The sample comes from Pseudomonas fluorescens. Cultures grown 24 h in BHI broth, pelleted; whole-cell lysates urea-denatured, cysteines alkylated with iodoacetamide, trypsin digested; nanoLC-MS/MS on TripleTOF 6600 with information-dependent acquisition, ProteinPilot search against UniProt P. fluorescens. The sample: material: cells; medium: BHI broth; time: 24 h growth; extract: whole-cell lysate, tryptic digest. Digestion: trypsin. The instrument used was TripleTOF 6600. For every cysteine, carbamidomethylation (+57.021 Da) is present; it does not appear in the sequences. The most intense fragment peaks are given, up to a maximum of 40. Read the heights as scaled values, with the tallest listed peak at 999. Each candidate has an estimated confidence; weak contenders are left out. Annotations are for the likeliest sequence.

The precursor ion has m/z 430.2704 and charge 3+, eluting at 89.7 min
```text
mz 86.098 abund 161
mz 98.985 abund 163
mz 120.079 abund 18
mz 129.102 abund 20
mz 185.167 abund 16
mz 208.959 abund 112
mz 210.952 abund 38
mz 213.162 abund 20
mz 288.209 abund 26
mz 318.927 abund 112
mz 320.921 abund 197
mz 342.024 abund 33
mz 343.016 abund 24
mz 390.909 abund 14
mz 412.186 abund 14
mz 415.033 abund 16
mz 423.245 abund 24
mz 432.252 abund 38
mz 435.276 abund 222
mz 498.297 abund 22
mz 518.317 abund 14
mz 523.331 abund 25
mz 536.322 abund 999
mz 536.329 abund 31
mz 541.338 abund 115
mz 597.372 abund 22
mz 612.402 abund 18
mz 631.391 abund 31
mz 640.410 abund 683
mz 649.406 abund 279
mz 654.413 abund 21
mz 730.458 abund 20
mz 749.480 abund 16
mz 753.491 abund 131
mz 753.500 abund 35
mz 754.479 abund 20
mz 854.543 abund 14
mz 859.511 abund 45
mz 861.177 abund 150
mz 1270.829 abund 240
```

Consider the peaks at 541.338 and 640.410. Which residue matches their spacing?
The distance between the peaks is 99.072, which fits the residue mass of valine (V), 99.068.

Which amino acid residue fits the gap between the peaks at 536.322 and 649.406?
The residue matching the gap of 113.084 is leucine or isoleucine (L/I), residue mass 113.084.

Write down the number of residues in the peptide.
11 residues in total.

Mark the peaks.
y2: 288.209
y3: 435.276
y4: 536.322
y5: 649.406
b5: 541.338
b6: 640.410
b7: 753.491
b8: 854.543
y4-H2O: 518.317
y5-H2O: 631.391
y6-H2O: 730.458
y7-H2O: 859.511
y9-H2O^2+: 536.329
b5-H2O: 523.331
internal-LV-CO: 185.167
internal-LV: 213.162
imm. L/I: 86.098
imm. F: 120.079

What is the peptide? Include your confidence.
1. AKLVEVLTFLR, probability 99%

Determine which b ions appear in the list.
b5, b6, b7 and b8.

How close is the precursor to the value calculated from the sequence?
The m/z should be 430.2711 in theory, so the error is -1.6 ppm.